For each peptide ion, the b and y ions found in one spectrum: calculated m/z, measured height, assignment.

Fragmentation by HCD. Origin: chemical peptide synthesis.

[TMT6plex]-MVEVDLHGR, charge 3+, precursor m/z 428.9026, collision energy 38
```
* mass: 589.322 y: 100 ann: b3
* mass: 460.279 y: 81 ann: b2
* mass: 361.211 y: 78 ann: b1
* mass: 369.199 y: 73 ann: y3
* mass: 185.103 y: 65 ann: y3^2
* mass: 232.140 y: 60 ann: y2
* mass: 482.283 y: 45 ann: y4
* mass: 803.417 y: 42 ann: b5
* mass: 597.310 y: 36 ann: y5
* mass: 175.119 y: 28 ann: y1
* mass: 688.390 y: 11 ann: b4
* mass: 241.645 y: 10 ann: y4^2
* mass: 696.379 y: 8 ann: y6
* mass: 299.159 y: 4 ann: y5^2
* mass: 825.421 y: 4 ann: y7
* mass: 924.490 y: 2 ann: y8
* mass: 348.693 y: 1 ann: y6^2
```

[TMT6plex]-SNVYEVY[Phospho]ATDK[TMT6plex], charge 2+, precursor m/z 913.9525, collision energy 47
```
* mass: 431.245 y: 100 ann: b2
* mass: 376.276 y: 59 ann: y1
* mass: 317.202 y: 49 ann: b1
* mass: 530.314 y: 44 ann: b3
* mass: 822.419 y: 27 ann: b5
* mass: 693.377 y: 24 ann: b4
* mass: 491.303 y: 10 ann: y2
* mass: 592.350 y: 8 ann: y3
* mass: 921.488 y: 7 ann: b6
* mass: 663.387 y: 5 ann: y4
* mass: 906.417 y: 2 ann: y5
```

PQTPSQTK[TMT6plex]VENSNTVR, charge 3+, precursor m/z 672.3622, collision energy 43
```
* mass: 226.119 y: 100 ann: b2
* mass: 844.960 y: 52 ann: y13^2
* mass: 175.119 y: 32 ann: y1
* mass: 327.166 y: 24 ann: b3
* mass: 796.434 y: 20 ann: y12^2
* mass: 690.353 y: 19 ann: y6
* mass: 895.484 y: 14 ann: y14^2
* mass: 688.888 y: 12 ann: y10^2
* mass: 819.396 y: 12 ann: y7
* mass: 638.365 y: 10 ann: y9^2
* mass: 918.464 y: 10 ann: y8
* mass: 752.918 y: 9 ann: y11^2
* mass: 274.187 y: 7 ann: y2
* mass: 576.310 y: 7 ann: y5
* mass: 489.278 y: 5 ann: y4
* mass: 375.235 y: 3 ann: y3
* mass: 1275.722 y: 2 ann: y9
* mass: 1591.860 y: 2 ann: y12
* mass: 1376.770 y: 1 ann: y10
```

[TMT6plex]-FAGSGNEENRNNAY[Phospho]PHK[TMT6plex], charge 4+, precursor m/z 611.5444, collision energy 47
```
* mass: 376.276 y: 100 ann: y1
* mass: 513.335 y: 47 ann: y2
* mass: 257.171 y: 45 ann: y2^2
* mass: 610.387 y: 37 ann: y3
* mass: 760.358 y: 27 ann: b12^2
* mass: 505.297 y: 25 ann: b3
* mass: 377.239 y: 23 ann: b1
* mass: 448.276 y: 20 ann: b2
* mass: 649.351 y: 18 ann: b5
* mass: 592.329 y: 17 ann: b4
* mass: 305.697 y: 15 ann: y3^2
* mass: 763.394 y: 12 ann: b6
* mass: 703.337 y: 11 ann: b11^2
* mass: 795.877 y: 8 ann: b13^2
* mass: 646.315 y: 7 ann: b10^2
* mass: 892.436 y: 6 ann: b7
* mass: 1021.479 y: 5 ann: b8
* mass: 427.212 y: 2 ann: y4^2
* mass: 1152.540 y: 1 ann: y7
```

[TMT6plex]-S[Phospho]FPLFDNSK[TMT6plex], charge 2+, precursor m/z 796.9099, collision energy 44
```
* mass: 577.351 y: 100 ann: y3
* mass: 376.276 y: 66 ann: y1
* mass: 463.308 y: 54 ann: y2
* mass: 397.169 y: 51 ann: b1
* mass: 839.446 y: 39 ann: y5
* mass: 692.378 y: 37 ann: y4
* mass: 1049.583 y: 37 ann: y7
* mass: 952.530 y: 11 ann: y6
* mass: 420.227 y: 5 ann: y5^2
* mass: 1196.651 y: 5 ann: y8
```

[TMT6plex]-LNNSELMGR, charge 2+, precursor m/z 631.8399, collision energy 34
```
* mass: 787.415 y: 100 ann: b5
* mass: 900.499 y: 80 ann: b6
* mass: 175.119 y: 60 ann: y1
* mass: 343.254 y: 60 ann: b1
* mass: 476.265 y: 60 ann: y4
* mass: 920.425 y: 60 ann: y8
* mass: 457.297 y: 20 ann: b2
* mass: 571.340 y: 20 ann: b3
* mass: 658.372 y: 20 ann: b4
* mass: 1031.539 y: 20 ann: b7
* mass: 1088.561 y: 20 ann: b8
```

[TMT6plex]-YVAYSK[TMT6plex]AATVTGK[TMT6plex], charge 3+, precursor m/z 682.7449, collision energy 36
```
* mass: 393.234 y: 100 ann: b1
* mass: 534.345 y: 83 ann: y3
* mass: 492.302 y: 61 ann: b2
* mass: 656.887 y: 57 ann: b8^2
* mass: 707.411 y: 57 ann: b9^2
* mass: 734.461 y: 52 ann: y5
* mass: 777.966 y: 52 ann: y11^2
* mass: 621.368 y: 51 ann: b7^2
* mass: 433.297 y: 48 ann: y2
* mass: 585.850 y: 44 ann: b6^2
* mass: 827.501 y: 44 ann: y12^2
* mass: 563.339 y: 42 ann: b3
* mass: 633.413 y: 39 ann: y4
* mass: 805.498 y: 36 ann: y6
* mass: 660.916 y: 35 ann: y9^2
* mass: 742.448 y: 29 ann: y10^2
* mass: 876.535 y: 27 ann: y7
* mass: 726.402 y: 24 ann: b4
* mass: 376.276 y: 23 ann: y1
* mass: 756.945 y: 21 ann: b10^2
* mass: 617.400 y: 17 ann: y8^2
* mass: 807.469 y: 17 ann: b11^2
* mass: 813.434 y: 9 ann: b5
* mass: 835.980 y: 3 ann: b12^2
* mass: 1241.729 y: 2 ann: b7
```

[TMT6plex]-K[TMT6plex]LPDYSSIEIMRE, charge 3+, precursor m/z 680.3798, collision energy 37
```
* mass: 456.800 y: 100 ann: b4^2
* mass: 746.427 y: 40 ann: b9^2
* mass: 1127.540 y: 27 ann: y9
* mass: 294.218 y: 26 ann: b1^2
* mass: 350.760 y: 25 ann: b2^2
* mass: 625.363 y: 21 ann: b7^2
* mass: 1339.620 y: 15 ann: y11
* mass: 548.286 y: 14 ann: y4
* mass: 877.445 y: 12 ann: y7
* mass: 681.905 y: 11 ann: b8^2
* mass: 964.477 y: 11 ann: y8
* mass: 538.331 y: 10 ann: b5^2
* mass: 581.847 y: 10 ann: b6^2
* mass: 587.428 y: 9 ann: b1
* mass: 677.329 y: 7 ann: y5
* mass: 802.969 y: 7 ann: b10^2
* mass: 148.060 y: 6 ann: y1
* mass: 790.413 y: 5 ann: y6
* mass: 435.202 y: 4 ann: y3
* mass: 700.512 y: 4 ann: b2
* mass: 912.592 y: 3 ann: b4
* mass: 1242.567 y: 3 ann: y10
* mass: 304.162 y: 2 ann: y2
* mass: 1452.704 y: 2 ann: y12
* mass: 399.286 y: 1 ann: b3^2
```

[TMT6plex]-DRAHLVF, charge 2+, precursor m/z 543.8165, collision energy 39
```
* mass: 355.201 y: 100 ann: b4^2
* mass: 411.743 y: 94 ann: b5^2
* mass: 461.277 y: 38 ann: b6^2
* mass: 345.197 y: 37 ann: b1
* mass: 709.394 y: 21 ann: b4
* mass: 166.086 y: 13 ann: y1
* mass: 501.298 y: 10 ann: b2
* mass: 742.436 y: 9 ann: y6
* mass: 822.478 y: 7 ann: b5
* mass: 265.155 y: 6 ann: y2
* mass: 572.335 y: 5 ann: b3
* mass: 515.298 y: 4 ann: y4
* mass: 586.335 y: 2 ann: y5
```